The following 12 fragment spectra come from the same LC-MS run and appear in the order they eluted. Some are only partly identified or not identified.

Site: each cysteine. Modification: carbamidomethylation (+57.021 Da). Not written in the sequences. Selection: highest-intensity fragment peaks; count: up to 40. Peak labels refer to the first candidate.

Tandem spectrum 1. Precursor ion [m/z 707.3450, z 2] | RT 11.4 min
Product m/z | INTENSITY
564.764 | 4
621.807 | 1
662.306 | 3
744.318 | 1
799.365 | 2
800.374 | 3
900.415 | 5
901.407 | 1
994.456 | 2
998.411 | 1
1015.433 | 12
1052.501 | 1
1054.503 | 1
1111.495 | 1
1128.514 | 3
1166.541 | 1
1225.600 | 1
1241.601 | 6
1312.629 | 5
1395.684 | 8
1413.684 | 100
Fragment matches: 1413.684 precursor; 1015.433 y9; 1241.601 y11; 1312.629 y12; 900.415 y8; 564.764 y10++; 1128.514 y10; 662.306 y6; 799.365 y7; 1052.501 b10; 1166.541 b11; 998.411 y9-NH3; 1111.495 y10-NH3
Best match: TALLDTHNADNTK, firm, 99%
Elemental formula: C58H96N18O23
Calculated mass: 1412.6896 Da
Organism: Periconia digitata
Observed mass: 1412.675 Da
Specificity: one end was not made by the enzyme

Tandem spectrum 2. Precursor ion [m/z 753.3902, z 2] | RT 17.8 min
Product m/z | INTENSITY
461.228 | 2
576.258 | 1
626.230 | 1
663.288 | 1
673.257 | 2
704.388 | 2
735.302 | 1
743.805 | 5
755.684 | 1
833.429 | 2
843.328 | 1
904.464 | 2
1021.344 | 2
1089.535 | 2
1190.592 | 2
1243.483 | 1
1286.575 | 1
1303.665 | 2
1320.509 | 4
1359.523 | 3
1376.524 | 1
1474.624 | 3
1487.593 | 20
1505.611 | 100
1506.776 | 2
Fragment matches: 1190.592 y12; 833.429 y8; 904.464 y9; 1303.665 y13; 704.388 y7; 1089.535 y11
Best match: TTITGQAESVAQTAK, good, 90%
Elemental formula: C62H108N18O25
Calculated mass: 1504.7733 Da
Organism: Periconia digitata
Observed mass: 1504.766 Da
Specificity: one end was not made by the enzyme

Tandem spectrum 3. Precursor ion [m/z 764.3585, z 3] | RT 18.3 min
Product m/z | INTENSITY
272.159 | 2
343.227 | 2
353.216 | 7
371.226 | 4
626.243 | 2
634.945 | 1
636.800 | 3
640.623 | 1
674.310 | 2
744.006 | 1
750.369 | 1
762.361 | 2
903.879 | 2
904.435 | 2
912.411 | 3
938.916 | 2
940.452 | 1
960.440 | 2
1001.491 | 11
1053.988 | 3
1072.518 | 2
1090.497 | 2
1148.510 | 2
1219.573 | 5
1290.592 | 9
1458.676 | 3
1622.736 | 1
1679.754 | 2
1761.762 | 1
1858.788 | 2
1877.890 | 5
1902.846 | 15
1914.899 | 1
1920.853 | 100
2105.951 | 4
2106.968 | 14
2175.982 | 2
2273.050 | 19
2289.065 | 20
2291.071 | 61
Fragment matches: no ion series assigned
Best match: not identified
Observed mass: 2290.054 Da

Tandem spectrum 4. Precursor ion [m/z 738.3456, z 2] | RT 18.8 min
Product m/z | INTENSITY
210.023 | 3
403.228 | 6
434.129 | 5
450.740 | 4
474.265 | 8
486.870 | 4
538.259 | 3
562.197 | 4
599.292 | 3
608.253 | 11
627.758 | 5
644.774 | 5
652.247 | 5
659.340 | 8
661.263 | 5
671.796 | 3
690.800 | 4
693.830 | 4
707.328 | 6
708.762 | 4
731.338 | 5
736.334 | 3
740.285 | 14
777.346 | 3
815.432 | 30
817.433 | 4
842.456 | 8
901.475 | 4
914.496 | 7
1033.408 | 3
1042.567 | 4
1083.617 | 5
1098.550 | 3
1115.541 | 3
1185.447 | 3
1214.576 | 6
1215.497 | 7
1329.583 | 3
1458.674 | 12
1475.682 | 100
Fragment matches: 1475.682 precursor; 815.432 y8; 474.265 y4; 659.340 y6; 914.496 y9; 403.228 y3; 434.129 b4; 661.263 b6; 1042.567 y10; 562.197 b5; 599.292 y12-NH3++
Best match: CTGDQVGVNAALDR, good, 90%
Elemental formula: C58H98N20O23S
Calculated mass: 1474.6834 Da
Organism: Periconia digitata
Observed mass: 1474.677 Da
Specificity: one end was not made by the enzyme

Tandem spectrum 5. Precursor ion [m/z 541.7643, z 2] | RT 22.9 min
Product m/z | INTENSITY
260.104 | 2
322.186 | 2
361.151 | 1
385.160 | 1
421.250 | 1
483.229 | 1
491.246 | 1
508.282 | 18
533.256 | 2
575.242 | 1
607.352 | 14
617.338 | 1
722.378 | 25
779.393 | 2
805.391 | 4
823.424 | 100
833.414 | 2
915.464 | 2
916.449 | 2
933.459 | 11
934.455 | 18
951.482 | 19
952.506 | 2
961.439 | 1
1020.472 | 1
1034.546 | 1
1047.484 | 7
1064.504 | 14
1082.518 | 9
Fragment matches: 823.424 y7; 722.378 y6; 951.482 y8; 934.455 y8-NH3; 508.282 y4; 607.352 y5; 1082.518 precursor; 260.104 b2; 533.256 precursor-NH3++; 322.186 y2; 421.250 y3; 361.151 b3; 575.242 b5
Best match: MQTDVSVFR, firm, 99%
Elemental formula: C46H75N13O15S
Calculated mass: 1081.5226 Da
Organism: Periconia digitata
Observed mass: 1081.514 Da
Specificity: one end was not made by the enzyme

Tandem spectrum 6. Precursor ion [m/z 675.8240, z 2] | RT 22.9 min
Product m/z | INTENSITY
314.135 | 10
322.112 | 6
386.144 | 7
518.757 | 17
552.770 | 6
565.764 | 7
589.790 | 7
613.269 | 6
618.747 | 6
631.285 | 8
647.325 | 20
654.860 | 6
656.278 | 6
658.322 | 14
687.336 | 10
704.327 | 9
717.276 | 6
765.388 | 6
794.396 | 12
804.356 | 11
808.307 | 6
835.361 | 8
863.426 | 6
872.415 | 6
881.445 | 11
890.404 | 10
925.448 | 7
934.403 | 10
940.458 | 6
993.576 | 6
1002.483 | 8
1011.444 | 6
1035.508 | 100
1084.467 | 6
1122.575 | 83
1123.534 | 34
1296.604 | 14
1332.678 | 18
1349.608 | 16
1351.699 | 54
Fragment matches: 1035.508 y10; 647.325 y6; 794.396 y7; 881.445 y8; 704.327 b7; 1002.483 b10; 863.426 y8-H2O; 552.770 y11-H2O++
Best match: EVSPGSFGIQN[Deamidated]SK, tentative, 55%
Observed mass: 1349.633 Da

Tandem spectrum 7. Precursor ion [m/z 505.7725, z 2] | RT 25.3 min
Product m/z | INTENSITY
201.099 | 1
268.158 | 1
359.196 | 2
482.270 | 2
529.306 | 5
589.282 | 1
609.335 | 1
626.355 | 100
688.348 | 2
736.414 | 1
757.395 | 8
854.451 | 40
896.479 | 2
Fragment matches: 626.355 y6; 854.451 y8; 757.395 y7; 529.306 y5; 609.335 y6-NH3
Best match: GVPMPGLPSR, good, 90%
Elemental formula: C44H75N13O12S
Calculated mass: 1009.5379 Da
Organism: Periconia digitata
Observed mass: 1009.530 Da

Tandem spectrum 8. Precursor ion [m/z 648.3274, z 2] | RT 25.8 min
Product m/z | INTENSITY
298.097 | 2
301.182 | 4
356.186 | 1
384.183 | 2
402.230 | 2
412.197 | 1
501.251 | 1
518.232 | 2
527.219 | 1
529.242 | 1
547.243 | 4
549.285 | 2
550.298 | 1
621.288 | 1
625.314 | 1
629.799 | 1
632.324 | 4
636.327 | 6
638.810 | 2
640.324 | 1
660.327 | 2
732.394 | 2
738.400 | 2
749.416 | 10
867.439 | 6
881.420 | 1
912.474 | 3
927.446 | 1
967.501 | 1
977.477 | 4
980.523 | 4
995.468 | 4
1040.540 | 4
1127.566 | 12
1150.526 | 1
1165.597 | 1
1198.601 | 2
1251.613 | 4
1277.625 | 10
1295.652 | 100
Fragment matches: 1295.652 precursor; 1127.566 y10; 749.416 y7; 636.327 y6; 547.243 b5; 1040.540 y9; 301.182 y3; 977.477 b9-H2O; 995.468 b9; 912.474 y8; 1198.601 y11; 402.230 y4; 660.327 b6; 384.183 b4; 732.394 y7-NH3; 529.242 b5-H2O; 356.186 a4
Best match: PASQYLSFTPGK, good, 90%
Elemental formula: C60H90N14O18
Calculated mass: 1294.6558 Da
Observed mass: 1294.640 Da

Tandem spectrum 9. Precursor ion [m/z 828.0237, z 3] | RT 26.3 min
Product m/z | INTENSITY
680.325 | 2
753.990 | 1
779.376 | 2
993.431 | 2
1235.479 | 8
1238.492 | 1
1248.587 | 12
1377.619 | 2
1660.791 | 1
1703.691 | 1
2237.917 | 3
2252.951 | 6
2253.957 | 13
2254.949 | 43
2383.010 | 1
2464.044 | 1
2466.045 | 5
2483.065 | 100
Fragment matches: no ion series assigned
Best match: none found
Observed mass: 2481.049 Da

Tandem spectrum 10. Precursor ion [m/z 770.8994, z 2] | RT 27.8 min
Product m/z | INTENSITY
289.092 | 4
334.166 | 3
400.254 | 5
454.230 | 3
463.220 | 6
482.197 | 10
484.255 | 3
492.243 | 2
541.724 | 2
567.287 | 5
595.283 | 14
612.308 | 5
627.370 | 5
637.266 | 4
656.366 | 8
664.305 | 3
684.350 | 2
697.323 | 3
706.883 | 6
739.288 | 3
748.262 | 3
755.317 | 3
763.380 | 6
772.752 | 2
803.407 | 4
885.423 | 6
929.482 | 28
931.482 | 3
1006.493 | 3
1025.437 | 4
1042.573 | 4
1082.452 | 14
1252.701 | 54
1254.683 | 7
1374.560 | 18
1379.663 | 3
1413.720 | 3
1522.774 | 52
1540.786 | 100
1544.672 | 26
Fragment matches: 1540.786 precursor; 1252.701 y11; 929.482 y8; 595.283 b5-NH3; 482.197 b4-NH3; 656.366 y6; 706.883 y12++; 885.423 b7; 400.254 y4; 612.308 b5; 1042.573 y9; 289.092 b2; 484.255 int(CPLI); 755.317 b6-NH3
Best match: QCPLICLQQPGVK, firm, 99%
Elemental formula: C66H113N19O19S2
Calculated mass: 1539.7902 Da
Organism: Periconia digitata
Observed mass: 1539.784 Da
Specificity: one end was not made by the enzyme

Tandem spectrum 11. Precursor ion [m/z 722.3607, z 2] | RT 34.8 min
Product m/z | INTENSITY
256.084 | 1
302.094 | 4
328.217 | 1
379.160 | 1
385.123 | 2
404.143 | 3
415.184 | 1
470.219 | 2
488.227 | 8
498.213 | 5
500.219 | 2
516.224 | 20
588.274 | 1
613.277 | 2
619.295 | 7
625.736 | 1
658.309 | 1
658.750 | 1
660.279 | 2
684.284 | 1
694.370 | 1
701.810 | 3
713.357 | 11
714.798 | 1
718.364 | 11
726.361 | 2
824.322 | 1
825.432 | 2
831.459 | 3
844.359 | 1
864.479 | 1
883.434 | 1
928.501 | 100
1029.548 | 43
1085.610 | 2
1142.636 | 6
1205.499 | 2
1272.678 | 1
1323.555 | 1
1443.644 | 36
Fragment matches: 928.501 y8; 1029.548 y9; 516.224 b5; 713.357 precursor-H2O++; 718.364 y6; 488.227 a5; 619.295 y5; 1142.636 y10; 498.213 b5-H2O; 302.094 b3; 831.459 y7; 726.361 b7; 613.277 b6; 825.432 b8; 415.184 b4
Best match: N[Deamidated]GEITPIVTDLDR, good, 95%
Elemental formula: C61H102N16O24
Calculated mass: 1442.7253 Da
Organism: Periconia digitata
Observed mass: 1442.707 Da

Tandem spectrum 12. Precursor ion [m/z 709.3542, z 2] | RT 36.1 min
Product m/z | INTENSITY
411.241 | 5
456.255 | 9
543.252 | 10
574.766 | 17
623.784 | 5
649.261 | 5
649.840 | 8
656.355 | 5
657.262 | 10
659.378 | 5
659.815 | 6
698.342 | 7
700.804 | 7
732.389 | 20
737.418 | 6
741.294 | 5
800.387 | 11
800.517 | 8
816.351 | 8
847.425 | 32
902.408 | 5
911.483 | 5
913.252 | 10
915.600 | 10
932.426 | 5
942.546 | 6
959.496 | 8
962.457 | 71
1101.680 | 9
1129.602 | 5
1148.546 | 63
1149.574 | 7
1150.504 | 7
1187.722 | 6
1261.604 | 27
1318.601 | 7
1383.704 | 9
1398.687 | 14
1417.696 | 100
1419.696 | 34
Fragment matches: 1417.696 precursor; 962.457 y9; 1148.546 y10; 847.425 y8; 1261.604 y11; 732.389 y7; 574.766 y10++; 456.255 b4; 659.815 y12++
Best match: VGIWDDGWATGIK, good, 90%
Elemental formula: C66H96N16O19
Calculated mass: 1416.7038 Da
Organism: Periconia digitata
Observed mass: 1416.694 Da
Specificity: one end was not made by the enzyme

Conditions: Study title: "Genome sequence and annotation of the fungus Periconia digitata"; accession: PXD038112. Sample species: Periconia digitata. Peptides were produced with trypsin as the protease. Instrument of acquisition: timsTOF Pro.